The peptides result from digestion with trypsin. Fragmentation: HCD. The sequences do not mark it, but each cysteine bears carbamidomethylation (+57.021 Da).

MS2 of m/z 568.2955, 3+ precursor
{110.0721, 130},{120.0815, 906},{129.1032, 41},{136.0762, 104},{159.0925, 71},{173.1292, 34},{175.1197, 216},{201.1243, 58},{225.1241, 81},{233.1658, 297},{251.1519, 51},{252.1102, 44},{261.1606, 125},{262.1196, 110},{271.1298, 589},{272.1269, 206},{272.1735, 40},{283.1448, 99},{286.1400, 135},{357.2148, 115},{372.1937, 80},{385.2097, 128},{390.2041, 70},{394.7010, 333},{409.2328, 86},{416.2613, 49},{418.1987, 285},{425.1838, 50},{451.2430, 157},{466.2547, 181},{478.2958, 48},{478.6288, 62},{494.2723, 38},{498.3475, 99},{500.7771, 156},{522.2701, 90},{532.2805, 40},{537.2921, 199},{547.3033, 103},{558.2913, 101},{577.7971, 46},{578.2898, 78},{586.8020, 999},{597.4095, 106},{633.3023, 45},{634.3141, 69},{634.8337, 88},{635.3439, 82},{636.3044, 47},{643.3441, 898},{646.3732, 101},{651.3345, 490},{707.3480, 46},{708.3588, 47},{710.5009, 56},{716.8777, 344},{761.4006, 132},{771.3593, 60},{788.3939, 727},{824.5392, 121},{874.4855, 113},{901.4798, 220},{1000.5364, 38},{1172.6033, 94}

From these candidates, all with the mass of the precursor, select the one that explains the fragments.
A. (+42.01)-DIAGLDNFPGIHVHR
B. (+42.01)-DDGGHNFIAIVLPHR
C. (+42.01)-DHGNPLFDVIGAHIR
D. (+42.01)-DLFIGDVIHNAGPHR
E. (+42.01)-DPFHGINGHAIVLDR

The answer is D. Matched ions (b and y): 3 for A, 2 for B, 1 for C, 17 for D and 1 for E.

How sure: almost certain
Explained peaks: 175.1197 y1 | 409.2328 y3 | 466.2547 y4 | 537.2921 y5 | 651.3345 y6 | 788.3939 y7 | 394.7010 y7++ | 901.4798 y8 | 451.2430 y8++ | 500.7771 y9++ | 558.2913 y10++ | 1172.6033 y11 | 586.8020 y11++ | 643.3441 y12++ | 716.8777 y13++ | 271.1298 b2 | 418.1987 b3 | 634.3141 y6-NH3 | 577.7971 y11-H2O++ | 578.2898 y11-NH3++ | 634.8337 y12-NH3++ | 708.3588 y13-NH3++ | 390.2041 a3 | 233.1658 int LF-CO | 251.1519 int IH | 252.1102 int HN | 261.1606 int LF | 272.1269 int GDV | 286.1400 int IGD | 385.2097 int IGDV | 110.0721 imm H | 120.0815 imm F